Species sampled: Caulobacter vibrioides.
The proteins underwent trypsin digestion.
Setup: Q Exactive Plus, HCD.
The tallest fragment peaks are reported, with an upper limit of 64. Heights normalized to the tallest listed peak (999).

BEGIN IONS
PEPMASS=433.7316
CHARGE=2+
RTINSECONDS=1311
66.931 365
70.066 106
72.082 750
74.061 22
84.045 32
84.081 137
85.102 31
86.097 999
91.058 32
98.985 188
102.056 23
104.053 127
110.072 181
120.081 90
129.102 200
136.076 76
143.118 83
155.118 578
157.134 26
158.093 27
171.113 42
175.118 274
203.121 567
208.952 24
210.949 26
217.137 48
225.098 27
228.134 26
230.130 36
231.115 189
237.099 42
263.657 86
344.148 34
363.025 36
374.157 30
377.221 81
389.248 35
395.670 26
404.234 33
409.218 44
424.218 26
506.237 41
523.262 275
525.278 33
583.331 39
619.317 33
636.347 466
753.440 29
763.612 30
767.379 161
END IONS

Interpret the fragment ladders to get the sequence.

The precursor is at m/z 433.7316, its charge is 2+, and its neutral mass is 865.449 Da.

The y-ion series, read from the C-terminus, with a start of 19.018 (water plus a proton):
y1 175.118: +156.100 = R
y3 409.218: +234.100 = a gap that fits A + Y, or F + S, or H + P (order open)
y4 523.262: +114.044 = N
y5 636.347: +113.085 = L/I
y6 767.379: +131.032 = M
MH+ exceeds the last y ion by 99.08, corresponding to V

The steps fix VMLN[234.100]R, where a mass stands for residues that they leave open. L = Leu or Ile.

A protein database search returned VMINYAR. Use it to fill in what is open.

YA weighs 234.100, for the gap of 234.100.
Total: 865.448 Da calculated, 865.449 Da from the precursor.

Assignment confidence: 0.99
Marked peaks: [(72.082, "immonium V"), (86.097, "immonium L/I"), (104.053, "immonium M"), (136.076, "immonium Y"), (158.093, "y1-NH3"), (175.118, "y1"), (203.121, "a2"), (228.134, "internal-IN"), (231.115, "b2"), (409.218, "y3"), (506.237, "y4-NH3"), (523.262, "y4"), (619.317, "y5-NH3"), (636.347, "y5"), (767.379, "y6")]